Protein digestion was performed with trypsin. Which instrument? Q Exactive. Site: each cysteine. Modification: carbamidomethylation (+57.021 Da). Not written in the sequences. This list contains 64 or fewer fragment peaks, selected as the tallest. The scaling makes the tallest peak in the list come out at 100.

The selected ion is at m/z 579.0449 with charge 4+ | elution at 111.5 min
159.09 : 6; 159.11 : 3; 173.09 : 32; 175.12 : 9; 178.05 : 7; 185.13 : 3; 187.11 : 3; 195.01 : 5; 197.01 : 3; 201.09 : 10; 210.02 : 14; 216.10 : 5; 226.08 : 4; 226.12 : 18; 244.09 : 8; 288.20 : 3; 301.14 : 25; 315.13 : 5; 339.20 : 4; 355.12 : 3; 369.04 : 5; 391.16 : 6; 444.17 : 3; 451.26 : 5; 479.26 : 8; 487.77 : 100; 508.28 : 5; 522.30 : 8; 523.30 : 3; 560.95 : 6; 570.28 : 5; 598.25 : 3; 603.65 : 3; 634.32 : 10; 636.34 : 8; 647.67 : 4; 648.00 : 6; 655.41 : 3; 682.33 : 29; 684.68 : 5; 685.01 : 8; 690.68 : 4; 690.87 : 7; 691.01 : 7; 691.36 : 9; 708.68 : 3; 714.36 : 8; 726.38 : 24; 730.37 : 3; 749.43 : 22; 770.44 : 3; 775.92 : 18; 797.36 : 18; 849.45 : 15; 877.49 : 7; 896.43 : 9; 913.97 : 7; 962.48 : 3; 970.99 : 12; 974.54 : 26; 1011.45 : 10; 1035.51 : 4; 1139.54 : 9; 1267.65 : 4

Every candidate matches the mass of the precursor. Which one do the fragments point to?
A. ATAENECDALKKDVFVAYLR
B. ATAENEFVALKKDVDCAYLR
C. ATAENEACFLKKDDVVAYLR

Candidate B. Matched b and y ions per candidate: 13 for A, 23 for B and 15 for C.

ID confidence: confident
Peak identities:
b2 173.09
y1 175.12
internal AE 201.09
internal EN-CO 216.10
internal EN-H2O 226.08
b3-H2O 226.12
internal EN 244.09
y2 288.20
internal AEN 315.13
internal NEF 391.16
internal AENE 444.17
y3 451.26
y4 522.30
y9++ 570.28
b6-H2O 598.25
y10++ 634.32
y16+++ 647.67
y16+++ isotope 648.00
y5 682.33
y17+++ 690.68
y11++ 690.87
y17+++ isotope 691.01
y18+++ 714.36
y12++ 726.38
y13++ 775.92
y6 797.36
y14++ 849.45
y7 896.43
y15++ 913.97
y16-NH3++ 962.48
y16++ 970.99
y8 1011.45
y17++ 1035.51
y9 1139.54
y10 1267.65
Further peaks fit a co-eluting peptide: AIPQLQGYLR (2+), giving b2 185.13, y4 508.28, y5 636.34, y6 749.43, y7 877.49, y8 974.54